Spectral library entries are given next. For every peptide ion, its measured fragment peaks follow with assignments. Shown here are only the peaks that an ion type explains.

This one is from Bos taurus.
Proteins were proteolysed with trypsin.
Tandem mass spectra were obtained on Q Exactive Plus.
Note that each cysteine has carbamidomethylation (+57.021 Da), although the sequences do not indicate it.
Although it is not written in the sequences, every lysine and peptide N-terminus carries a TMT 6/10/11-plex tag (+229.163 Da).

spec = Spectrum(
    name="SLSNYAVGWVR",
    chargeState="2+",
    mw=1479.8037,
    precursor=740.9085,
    ms2=[
    (230.170,100,"intact tag"),
    (136.076,49,"immonium Y"),
    (175.119,25,"y1"),
    (159.091,24,"immonium W"),
    (317.201,13,"b1"),
    (865.466,13,"b6"),
    (1021.548,8,"b8"),
    (794.425,8,"b5"),
    (289.206,8,"a1"),
    (732.398,7,"precursor-NH3²⁺"),
    (158.092,7,"y1-NH3"),
    (1051.531,7,"y9"),
    (631.356,6,"b4"),
    (964.524,5,"b7"),
    (766.433,5,"a5"),
    (274.187,4,"y2"),
    (257.163,4,"y2-NH3"),
    (430.288,4,"b2"),
    (112.087,4,"immonium R-NH3")
]
)
How sure: 0.99